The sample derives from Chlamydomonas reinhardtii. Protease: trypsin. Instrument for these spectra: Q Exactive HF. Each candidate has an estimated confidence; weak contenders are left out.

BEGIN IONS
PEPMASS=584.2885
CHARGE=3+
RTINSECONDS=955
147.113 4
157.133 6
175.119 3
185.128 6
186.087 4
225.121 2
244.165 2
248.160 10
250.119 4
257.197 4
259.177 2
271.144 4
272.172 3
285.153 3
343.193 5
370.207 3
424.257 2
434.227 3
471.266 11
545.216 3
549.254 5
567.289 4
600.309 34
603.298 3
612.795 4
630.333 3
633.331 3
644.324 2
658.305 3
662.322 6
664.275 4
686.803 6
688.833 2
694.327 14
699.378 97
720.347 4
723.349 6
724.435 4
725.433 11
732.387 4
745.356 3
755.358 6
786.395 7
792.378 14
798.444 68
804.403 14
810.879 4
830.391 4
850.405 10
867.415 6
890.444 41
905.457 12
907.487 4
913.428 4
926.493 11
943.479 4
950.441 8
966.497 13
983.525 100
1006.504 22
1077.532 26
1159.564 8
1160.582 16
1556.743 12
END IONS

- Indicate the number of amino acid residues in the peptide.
  16 residues.

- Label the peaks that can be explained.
  147.113 y1 +K, 248.160 y2 +T, 434.227 y4 +AD, 549.254 y5 +D, 664.275 y6 +D, 792.378 y7 +K, 905.457 y8 +L, 1006.504 y9 +T, 1077.532 y10 +A, 612.795 y11^2+ +M(ox), 662.322 y12^2+ +V, 755.358 y14^2+ +AD, 745.356 b7, 1160.582 y11-CH4SO, 810.879 y15-NH3^2+, 225.121 b2-NH3

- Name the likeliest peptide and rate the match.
  1. IQADVM(ox)ATLKDDADTK: firm
Probable second peptide in the scan: ALGQVVEQAPR, 2+, precursor 584.33. Ions: 175.119 y1, 185.128 b2, 272.172 y2, 370.207 b4, 471.266 y4, 600.309 y5, 699.378 y6, 798.444 y7, 983.525 y9